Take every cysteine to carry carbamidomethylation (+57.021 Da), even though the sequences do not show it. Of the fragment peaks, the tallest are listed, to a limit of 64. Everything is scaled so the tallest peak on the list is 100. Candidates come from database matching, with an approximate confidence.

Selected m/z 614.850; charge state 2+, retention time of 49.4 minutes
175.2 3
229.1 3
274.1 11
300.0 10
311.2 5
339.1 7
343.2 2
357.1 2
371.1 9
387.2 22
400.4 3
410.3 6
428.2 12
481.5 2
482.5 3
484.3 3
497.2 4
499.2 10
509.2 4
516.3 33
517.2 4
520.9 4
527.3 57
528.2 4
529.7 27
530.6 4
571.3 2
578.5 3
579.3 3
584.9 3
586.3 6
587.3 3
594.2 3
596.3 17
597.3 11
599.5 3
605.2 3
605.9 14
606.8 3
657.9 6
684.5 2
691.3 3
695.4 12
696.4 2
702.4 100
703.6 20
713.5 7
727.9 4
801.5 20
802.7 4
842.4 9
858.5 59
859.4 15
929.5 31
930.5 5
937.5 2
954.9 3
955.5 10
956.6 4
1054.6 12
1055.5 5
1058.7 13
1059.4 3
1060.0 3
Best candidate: AVEAGVSVELVR
Conf.: very high
Alternatives: none found
Molecular formula: C53H93N15O18; Theoretical neutral mass: 1227.6823 Da; Share of listed intensity explained: 85%; Backbone bonds with an ion: 10 of 11; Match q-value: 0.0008; Precursor neutral mass: 1227.685 Da; Residues whose order the peaks leave open: S7-V8
Assignments:
y1: 175.2
y2: 274.1
y3: 387.2
y4: 516.3
y6: 702.4
y7: 801.5
y8: 858.5
y9: 929.5
y10: 1058.7
y10²⁺: 529.7
y11²⁺: 579.3
b3: 300.0
b4: 371.1
b5: 428.2
b6: 527.3
b9: 842.4
b10: 955.5
b11: 1054.6
b5-H2O: 410.3
b6-H2O: 509.2
b7-H2O: 596.3
b8-H2O: 695.4
b10-H2O: 937.5
a4: 343.2
a7: 586.3
y4-NH3 or a6: 499.2
precursor-H2O²⁺: 605.9
y4 M+1: 517.2
b6 M+1: 528.2
b8-H2O M+1: 696.4
y6 M+1: 703.6
y7 M+1: 802.7
y8 M+1: 859.4
y9 M+1: 930.5
b10 M+1: 956.6
b11 M+1: 1055.5

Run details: Digestion: trypsin. Acquisition instrument: LTQ Orbitrap Elite. Fragments were measured at unit resolution, so match them within 0.5 m/z.